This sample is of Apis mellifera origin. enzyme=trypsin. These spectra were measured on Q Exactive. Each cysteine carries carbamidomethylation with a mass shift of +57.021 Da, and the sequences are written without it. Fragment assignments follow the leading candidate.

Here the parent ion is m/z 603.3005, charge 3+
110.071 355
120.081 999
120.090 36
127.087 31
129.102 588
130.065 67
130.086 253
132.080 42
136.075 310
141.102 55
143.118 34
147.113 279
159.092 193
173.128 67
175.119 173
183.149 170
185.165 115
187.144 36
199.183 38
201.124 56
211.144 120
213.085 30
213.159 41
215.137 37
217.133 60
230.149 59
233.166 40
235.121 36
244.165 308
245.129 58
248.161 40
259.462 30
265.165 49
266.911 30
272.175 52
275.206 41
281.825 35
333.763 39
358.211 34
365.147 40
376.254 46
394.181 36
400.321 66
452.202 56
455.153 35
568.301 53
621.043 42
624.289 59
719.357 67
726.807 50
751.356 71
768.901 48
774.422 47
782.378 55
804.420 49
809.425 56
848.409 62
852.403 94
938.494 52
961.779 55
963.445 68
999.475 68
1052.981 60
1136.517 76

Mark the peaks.
147.113 = y1 | 275.206 = y2 | 376.254 = y3 | 751.356 = y6 | 852.403 = y7 | 999.475 = y8 | 1136.517 = y9 | 782.378 = y12++ | 245.129 = b2 | 358.211 = b3 | 129.102 = y1-H2O | 130.086 = y1-NH3 | 624.289 = y10-NH3++ | 217.133 = a2 | 183.149 = PL-CO internal | 211.144 = PL internal | 230.149 = TK internal | 452.202 = WQH internal | 110.071 = Imm-H | 120.081 = Imm-F | 159.092 = Imm-W

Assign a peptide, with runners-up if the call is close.
FPLWQHFTDEMTKK
Assignment confidence: secure

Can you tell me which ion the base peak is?
The ion at m/z 120.081 is Imm-F, corresponding to the immonium ion of phenylalanine.

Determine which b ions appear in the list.
b2 and b3.

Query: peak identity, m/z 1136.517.
m/z 1136.517 represents y9, namely the last 9 residues (HFTDEMTKK), charge 1+.

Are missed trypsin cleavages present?
The sequence shows 1: after K13.